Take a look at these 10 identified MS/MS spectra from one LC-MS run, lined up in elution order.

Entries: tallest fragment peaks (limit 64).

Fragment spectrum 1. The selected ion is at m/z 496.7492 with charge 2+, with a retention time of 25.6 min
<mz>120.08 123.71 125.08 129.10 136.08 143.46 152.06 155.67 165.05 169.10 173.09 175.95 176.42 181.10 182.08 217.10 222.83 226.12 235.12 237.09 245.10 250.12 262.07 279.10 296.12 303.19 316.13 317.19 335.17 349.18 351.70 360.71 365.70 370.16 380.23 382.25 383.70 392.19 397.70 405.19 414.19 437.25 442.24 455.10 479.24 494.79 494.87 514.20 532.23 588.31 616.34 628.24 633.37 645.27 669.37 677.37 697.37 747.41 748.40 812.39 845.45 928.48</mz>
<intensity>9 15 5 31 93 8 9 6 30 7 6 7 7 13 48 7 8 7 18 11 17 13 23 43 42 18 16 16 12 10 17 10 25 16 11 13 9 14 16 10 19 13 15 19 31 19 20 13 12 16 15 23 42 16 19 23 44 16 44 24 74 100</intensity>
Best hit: M[Oxidation]PAKGPVNY, very high, 99%
Precursor mass error: +4.2 ppm
Backbone bonds with an ion: 5 of 8
Order taken from the database: K4-V7
Assigned peaks:
- 182.08: y1
- 296.12: y2
- 677.37: y6
- 748.40: y7
- 845.45: y8
- 245.10: b2
- 316.13: b3
- 697.37: b7
- 279.10: y2-NH3
- 181.10: b2-CH4SO
- 380.23: b4-CH4SO
- 633.37: b7-CH4SO
- 747.41: b8-CH4SO
- 397.70: b8-NH3^2+
- 217.10: a2
- 669.37: a7
- 382.25: int. KGPV
- 136.08: immonium Y

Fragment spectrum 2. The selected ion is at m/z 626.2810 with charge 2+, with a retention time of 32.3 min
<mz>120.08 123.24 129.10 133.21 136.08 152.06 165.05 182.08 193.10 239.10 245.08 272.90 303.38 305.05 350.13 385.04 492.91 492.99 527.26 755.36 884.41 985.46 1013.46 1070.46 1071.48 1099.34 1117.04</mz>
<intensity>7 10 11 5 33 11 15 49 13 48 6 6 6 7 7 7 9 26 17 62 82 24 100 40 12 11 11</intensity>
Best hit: SPRGELDEEGY, very high, 99%
Precursor mass error: +4.7 ppm
Backbone bonds with an ion: 5 of 10
Order taken from the database: S1-E5, L6-D7
Assigned peaks:
- 182.08: y1
- 239.10: y2
- 527.26: b5
- 755.36: b7
- 884.41: b8
- 1013.46: b9
- 1070.46: b10
- 350.13: y3-H2O
- 985.46: a9
- 245.08: int. DE
- 136.08: immonium Y

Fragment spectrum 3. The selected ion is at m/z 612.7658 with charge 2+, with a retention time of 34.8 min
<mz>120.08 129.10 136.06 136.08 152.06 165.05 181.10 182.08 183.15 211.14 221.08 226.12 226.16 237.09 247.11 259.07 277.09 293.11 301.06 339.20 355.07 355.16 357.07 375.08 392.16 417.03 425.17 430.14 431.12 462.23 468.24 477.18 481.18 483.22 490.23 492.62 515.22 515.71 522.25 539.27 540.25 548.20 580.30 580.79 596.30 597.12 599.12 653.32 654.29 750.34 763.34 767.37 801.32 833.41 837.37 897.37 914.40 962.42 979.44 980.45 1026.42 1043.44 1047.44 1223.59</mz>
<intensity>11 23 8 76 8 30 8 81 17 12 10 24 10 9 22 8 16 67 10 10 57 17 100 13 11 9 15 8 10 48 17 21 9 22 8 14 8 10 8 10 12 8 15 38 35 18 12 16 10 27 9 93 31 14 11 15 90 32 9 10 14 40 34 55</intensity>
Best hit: LPQEQGNM[Oxidation]EY, high, 95%
Precursor mass error: +3.4 ppm
Backbone bonds with an ion: 8 of 9
Order taken from the database: L1-P2
Assigned peaks:
- 182.08: y1
- 211.14: b2
- 339.20: b3
- 468.24: b4
- 596.30: b5
- 653.32: b6
- 767.37: b7
- 914.40: b8
- 1043.44: b9
- 293.11: y2-H2O
- 1047.44: y9-CH4SO
- 750.34: b7-NH3
- 897.37: b8-NH3
- 1026.42: b9-NH3
- 183.15: a2
- 355.16: int. PQE
- 483.22: int. PQEQ
- 540.25: int. PQEQG
- 654.29: int. PQEQGN
- 136.08: immonium Y

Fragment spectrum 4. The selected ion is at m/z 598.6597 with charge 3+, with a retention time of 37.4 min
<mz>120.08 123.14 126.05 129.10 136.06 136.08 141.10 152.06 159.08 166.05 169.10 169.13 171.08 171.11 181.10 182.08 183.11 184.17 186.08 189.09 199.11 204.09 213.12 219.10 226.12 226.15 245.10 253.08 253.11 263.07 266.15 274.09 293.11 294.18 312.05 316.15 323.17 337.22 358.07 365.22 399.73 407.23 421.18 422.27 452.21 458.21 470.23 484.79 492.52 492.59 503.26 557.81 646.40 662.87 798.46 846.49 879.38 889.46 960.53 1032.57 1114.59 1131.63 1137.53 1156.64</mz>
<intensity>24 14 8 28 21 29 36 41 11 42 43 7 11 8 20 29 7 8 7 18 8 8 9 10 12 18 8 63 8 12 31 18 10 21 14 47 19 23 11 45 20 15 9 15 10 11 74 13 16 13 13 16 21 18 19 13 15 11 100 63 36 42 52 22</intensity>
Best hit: APPVPPVKPGAGAANPGPAE, high, 90%
Precursor mass error: +5.6 ppm
Backbone bonds with an ion: 6 of 19
Order taken from the database: A1-P2, P5-N15, P16-G17, A19-E20
Assigned peaks:
- 219.10: y2
- 316.15: y3
- 470.23: y5
- 169.10: b2
- 266.15: b3
- 365.22: b4
- 662.87: b15^2+
- 452.21: y5-H2O
- 141.10: a2
- 337.22: a4
- 226.12: int. PGA
- 294.18: int. PPV
- 323.17: int. PGPA
- 422.27: int. PPVK

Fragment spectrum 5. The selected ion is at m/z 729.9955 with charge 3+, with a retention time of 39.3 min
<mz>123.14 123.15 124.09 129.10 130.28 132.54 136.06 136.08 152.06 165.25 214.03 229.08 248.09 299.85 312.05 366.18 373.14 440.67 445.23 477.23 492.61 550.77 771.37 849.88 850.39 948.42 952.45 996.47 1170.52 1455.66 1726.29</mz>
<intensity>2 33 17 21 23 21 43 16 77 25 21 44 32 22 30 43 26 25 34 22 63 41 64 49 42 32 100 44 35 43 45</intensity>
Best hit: [Acetyl]-ADSGLREPQEDSQKDLEND, high, 90%
Precursor mass error: +3.8 ppm
Backbone bonds with an ion: 8 of 18
Order taken from the database: A1-D2, S3-G4, L5-E7, P8-Q9, E10-D11, S12-Q13, K14-D15, L16-E17, N18-D19
Assigned peaks:
- 248.09: y2
- 948.42: y8
- 229.08: b2
- 373.14: b4
- 771.37: b7
- 996.47: b9
- 1455.66: b13
- 849.88: b15^2+
- 850.39: b8-H2O

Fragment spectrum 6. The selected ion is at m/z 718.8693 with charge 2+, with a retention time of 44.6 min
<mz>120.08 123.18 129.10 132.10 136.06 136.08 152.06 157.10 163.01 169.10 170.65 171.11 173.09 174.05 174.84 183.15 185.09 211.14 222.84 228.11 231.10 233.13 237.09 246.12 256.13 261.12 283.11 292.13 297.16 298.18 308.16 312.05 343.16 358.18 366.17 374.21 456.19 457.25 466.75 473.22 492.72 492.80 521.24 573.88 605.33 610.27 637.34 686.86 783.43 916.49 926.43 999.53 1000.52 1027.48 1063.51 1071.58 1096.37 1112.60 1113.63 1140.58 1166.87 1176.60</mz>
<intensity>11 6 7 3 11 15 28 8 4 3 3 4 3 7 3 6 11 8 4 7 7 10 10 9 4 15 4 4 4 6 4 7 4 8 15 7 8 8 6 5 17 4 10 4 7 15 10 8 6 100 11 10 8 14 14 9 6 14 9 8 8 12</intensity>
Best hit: YPLM[Oxidation]PTRPVPSY, high, 90%
Precursor mass error: +4.9 ppm
Backbone bonds with an ion: 5 of 11
Order taken from the database: P5-V9, P10-Y12
Assigned peaks:
- 366.17: y3
- 916.49: y8
- 1063.51: y9
- 1176.60: y10
- 637.34: y11^2+
- 261.12: b2
- 374.21: b3
- 521.24: b4
- 1071.58: b9
- 1112.60: y10-CH4SO
- 605.33: y11-CH4SO^2+
- 457.25: b4-CH4SO
- 233.13: a2
- 358.18: int. PLM[Oxidation]
- 136.08: immonium Y

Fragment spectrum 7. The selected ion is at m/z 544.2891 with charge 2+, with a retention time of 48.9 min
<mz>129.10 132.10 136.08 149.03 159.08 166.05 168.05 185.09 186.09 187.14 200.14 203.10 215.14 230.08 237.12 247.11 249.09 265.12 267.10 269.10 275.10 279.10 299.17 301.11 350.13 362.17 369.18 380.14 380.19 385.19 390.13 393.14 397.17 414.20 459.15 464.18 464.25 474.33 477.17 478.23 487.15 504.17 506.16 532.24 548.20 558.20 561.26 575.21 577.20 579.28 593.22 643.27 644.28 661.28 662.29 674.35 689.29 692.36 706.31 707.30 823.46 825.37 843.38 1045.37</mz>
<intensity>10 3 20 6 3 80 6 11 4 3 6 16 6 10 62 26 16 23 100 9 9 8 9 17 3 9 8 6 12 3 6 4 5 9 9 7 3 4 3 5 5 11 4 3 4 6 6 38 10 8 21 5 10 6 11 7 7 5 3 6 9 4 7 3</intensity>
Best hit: TYDYAKTIL, very high, 99%
Precursor mass error: +3.6 ppm
Backbone bonds with an ion: 5 of 8
Order taken from the database: T1-Y2, Y4-A5, K6-T7
Assigned peaks:
- 132.10: y1
- 474.33: y4
- 823.46: y7
- 265.12: b2
- 380.14: b3
- 843.38: b7
- 247.11: b2-H2O
- 825.37: b7-H2O
- 237.12: a2
- 350.13: int. DYA
- 464.25: int. YAKT
- 478.23: int. DYAK
- 136.08: immonium Y

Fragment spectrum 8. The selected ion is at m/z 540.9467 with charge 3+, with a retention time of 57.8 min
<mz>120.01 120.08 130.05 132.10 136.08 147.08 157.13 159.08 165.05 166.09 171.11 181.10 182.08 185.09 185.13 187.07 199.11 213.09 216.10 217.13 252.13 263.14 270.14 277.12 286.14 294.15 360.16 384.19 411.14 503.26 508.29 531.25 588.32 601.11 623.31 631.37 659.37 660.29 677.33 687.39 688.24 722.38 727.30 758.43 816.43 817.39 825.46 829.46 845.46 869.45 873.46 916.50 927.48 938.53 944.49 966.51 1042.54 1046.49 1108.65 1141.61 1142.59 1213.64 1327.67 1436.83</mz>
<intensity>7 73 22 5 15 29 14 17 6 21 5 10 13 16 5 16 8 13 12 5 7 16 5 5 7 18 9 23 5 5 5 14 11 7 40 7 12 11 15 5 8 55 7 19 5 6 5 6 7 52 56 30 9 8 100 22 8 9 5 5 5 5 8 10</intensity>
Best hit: DAVLRFNGAPTANFQ, very high, 99%
Precursor mass error: +7.8 ppm
Backbone bonds with an ion: 9 of 14
Order taken from the database: D1-A2, L4-N7, P10-T11
Assigned peaks:
- 147.08: y1
- 294.15: y2
- 677.33: y6
- 187.07: b2
- 286.14: b3
- 816.43: b7
- 873.46: b8
- 944.49: b9
- 1142.59: b11
- 1213.64: b12
- 1327.67: b13
- 130.05: y1-NH3
- 277.12: y2-NH3
- 660.29: y6-NH3
- 927.48: b9-NH3
- 159.08: a2
- 916.50: a9
- 171.11: int. AV
- 181.10: int. PT-H2O
- 199.11: int. PT
- 252.13: int. APT-H2O
- 270.14: int. APT
- 384.19: int. PTAN
- 531.25: int. PTANF
- 120.08: immonium F

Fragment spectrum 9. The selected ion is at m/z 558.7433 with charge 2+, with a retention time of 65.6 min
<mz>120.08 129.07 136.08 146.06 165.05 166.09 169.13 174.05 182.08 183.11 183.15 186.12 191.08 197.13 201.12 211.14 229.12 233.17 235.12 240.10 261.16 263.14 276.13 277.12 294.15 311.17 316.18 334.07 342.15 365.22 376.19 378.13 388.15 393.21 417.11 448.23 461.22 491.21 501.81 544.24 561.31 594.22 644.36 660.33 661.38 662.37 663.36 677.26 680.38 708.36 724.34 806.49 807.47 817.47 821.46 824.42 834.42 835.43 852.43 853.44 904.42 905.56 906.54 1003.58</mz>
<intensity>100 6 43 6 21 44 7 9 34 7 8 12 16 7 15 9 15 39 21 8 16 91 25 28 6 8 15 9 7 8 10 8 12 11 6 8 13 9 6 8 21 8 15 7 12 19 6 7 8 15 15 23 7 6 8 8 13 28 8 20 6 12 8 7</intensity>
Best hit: LFDDCTQQF, very high, 99%
Precursor mass error: +11.4 ppm
Backbone bonds with an ion: 6 of 8
Order taken from the database: L1-F2, T6-Q7
Assigned peaks:
- 166.09: y1
- 294.15: y2
- 261.16: b2
- 376.19: b3
- 491.21: b4
- 594.22: b5
- 276.13: y2-H2O
- 277.12: y2-NH3
- 677.26: b6-H2O
- 233.17: a2
- 334.07: int. DDC
- 378.13: int. FDD
- 120.08: immonium F

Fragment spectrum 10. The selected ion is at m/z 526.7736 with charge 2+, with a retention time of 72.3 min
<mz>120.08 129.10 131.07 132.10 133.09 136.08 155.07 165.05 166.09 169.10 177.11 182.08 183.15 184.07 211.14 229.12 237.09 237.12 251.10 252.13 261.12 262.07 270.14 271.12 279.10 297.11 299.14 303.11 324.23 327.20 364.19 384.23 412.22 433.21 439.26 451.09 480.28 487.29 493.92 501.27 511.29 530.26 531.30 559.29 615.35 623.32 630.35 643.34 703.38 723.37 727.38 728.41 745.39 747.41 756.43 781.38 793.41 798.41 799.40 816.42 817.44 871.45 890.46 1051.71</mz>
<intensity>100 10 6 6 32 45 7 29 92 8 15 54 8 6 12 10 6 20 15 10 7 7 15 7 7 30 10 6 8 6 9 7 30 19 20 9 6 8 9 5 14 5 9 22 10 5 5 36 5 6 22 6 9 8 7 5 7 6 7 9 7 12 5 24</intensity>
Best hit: FPSNLVSAAF, high, 90%
Precursor mass error: -1.1 ppm
Backbone bonds with an ion: 4 of 9
Order taken from the database: F1-L5, V6-S7
Assigned peaks:
- 166.09: y1
- 237.12: y2
- 559.29: b5
- 745.39: b7
- 816.42: b8
- 703.38: y7-H2O
- 727.38: b7-H2O
- 798.41: b8-H2O
- 799.40: b8-NH3
- 531.30: a5

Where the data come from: Sampled organism(s): Homo sapiens. The study identifies influenza B virus peptides presented by HLA-B*07:02, -B*08:01 and -B*35:01, using C1R B-lymphoblastoid cells transfected with each allele, infected with influenza B or left uninfected, and profiling HLA class I immunopeptidomes. This deposit holds the uninfected C1R.B*07:02 and C1R.B*35:01 samples, each split into 9 peptide fraction pools. Conditions of this sample: strain: C1R.B*35:01; material: B-lymphoblastoid cells; genotype: transfected with HLA-B*35:01; treatment: uninfected; extract: HLA class I peptides immunopurified with W6/32 antibody; fraction: pool 1. Data were acquired on peptides that had not been treated with a protease. MS used: Q Exactive.